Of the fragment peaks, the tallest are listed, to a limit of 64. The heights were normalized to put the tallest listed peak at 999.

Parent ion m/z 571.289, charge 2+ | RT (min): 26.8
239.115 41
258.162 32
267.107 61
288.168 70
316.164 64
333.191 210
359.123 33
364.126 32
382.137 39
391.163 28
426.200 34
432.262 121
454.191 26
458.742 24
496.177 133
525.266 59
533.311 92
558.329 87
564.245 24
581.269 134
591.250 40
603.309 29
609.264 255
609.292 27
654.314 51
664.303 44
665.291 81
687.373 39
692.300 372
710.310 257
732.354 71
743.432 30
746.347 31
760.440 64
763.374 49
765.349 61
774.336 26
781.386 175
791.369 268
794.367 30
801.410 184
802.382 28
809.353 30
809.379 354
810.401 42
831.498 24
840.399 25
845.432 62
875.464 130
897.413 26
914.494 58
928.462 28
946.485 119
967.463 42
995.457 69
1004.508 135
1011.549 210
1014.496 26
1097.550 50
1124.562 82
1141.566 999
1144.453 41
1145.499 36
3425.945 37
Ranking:
  HEDNLTVWK: confident
PTMs: none
Formula: C51H76N14O16
Monoisotopic mass: 1140.5564 Da
Cleavages seen: 8 of 8
Ion assignments: {"1141.57": "p", "692.30": "b6-H2O", "809.38": "b7", "791.37": "b7-H2O", "710.31": "b6", "609.26": "b5", "333.19": "y2", "781.39": "a7", "1004.51": "y8", "581.27": "a5", "496.18": "b4", "875.46": "y7", "432.26": "y3", "533.31": "y4", "995.46": "b8", "316.16": "y2-NH3", "760.44": "y6", "267.11": "b2", "967.46": "a8", "239.12": "a2", "591.25": "b5-H2O", "382.14": "b3", "359.12": "int. EDN", "364.13": "b3-H2O"}

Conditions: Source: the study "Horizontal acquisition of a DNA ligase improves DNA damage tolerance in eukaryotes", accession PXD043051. In terms of species, the sample is from Adineta vaga. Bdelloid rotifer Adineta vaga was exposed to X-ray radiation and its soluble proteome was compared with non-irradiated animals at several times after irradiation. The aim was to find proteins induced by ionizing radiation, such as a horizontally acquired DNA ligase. Sample details: material: whole animal soluble protein extract. The proteins had been digested by trypsin. Mass spectrometer: timsTOF Pro.